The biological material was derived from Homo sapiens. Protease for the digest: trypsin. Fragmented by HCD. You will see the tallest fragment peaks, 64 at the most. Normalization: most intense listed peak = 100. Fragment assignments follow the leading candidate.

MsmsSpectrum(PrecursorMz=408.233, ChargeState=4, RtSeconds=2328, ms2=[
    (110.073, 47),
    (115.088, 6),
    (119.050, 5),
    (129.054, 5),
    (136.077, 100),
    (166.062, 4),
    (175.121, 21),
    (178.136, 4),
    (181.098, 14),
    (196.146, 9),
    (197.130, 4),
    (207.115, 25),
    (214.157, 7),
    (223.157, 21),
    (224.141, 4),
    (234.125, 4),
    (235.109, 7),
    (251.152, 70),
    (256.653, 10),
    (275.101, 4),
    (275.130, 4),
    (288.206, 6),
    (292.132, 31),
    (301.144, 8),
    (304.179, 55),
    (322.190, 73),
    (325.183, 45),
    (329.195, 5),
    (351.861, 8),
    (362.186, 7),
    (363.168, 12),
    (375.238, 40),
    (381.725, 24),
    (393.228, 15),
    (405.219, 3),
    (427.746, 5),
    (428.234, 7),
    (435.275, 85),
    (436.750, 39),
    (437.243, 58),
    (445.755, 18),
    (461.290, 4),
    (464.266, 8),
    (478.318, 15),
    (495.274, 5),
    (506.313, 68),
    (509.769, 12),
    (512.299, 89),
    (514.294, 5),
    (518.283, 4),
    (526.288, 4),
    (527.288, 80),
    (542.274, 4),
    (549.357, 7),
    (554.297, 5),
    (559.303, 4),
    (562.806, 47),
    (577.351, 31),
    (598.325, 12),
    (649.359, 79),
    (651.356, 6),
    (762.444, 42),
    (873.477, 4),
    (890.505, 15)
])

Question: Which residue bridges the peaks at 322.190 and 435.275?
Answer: The spacing of 113.085 matches leucine or isoleucine (L/I), whose residue mass is 113.084.

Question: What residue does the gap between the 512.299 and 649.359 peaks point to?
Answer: The spacing comes out at 137.060. That corresponds to histidine (H), residue mass 137.059.

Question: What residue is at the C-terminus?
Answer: R = arginine.

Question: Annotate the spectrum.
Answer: y1 (175.121); y2 (288.206); y3 (375.238); y4 (512.299); y4++ (256.653); y5 (649.359); y5++ (325.183); y6 (762.444); y6++ (381.725); y7 (890.505); y7++ (445.755); y8++ (527.288); y8+++ (351.861); y9++ (562.806); y10++ (598.325); b2 (251.152); b3 (322.190); b4 (435.275); b5 (506.313); b6 (577.351); y4-NH3 (495.274); y7-NH3 (873.477); y7-H2O++ (436.750); y7-NH3++ (437.243); y8-H2O++ (518.283); y9-NH3++ (554.297); b3-H2O (304.179); a2 (223.157); a5 (478.318); a6 (549.357); internal AY-CO (207.115); internal AY (235.109); internal YQ (292.132); internal AYQ (363.168); internal YQI (405.219); internal YQIH (542.274); imm(H) (110.073); imm(Y) (136.077)

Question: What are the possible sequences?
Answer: HLALAAYQIHHSLR
Confidence: 99%

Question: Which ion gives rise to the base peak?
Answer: That peak, m/z 136.077, is imm(Y): the immonium ion of tyrosine.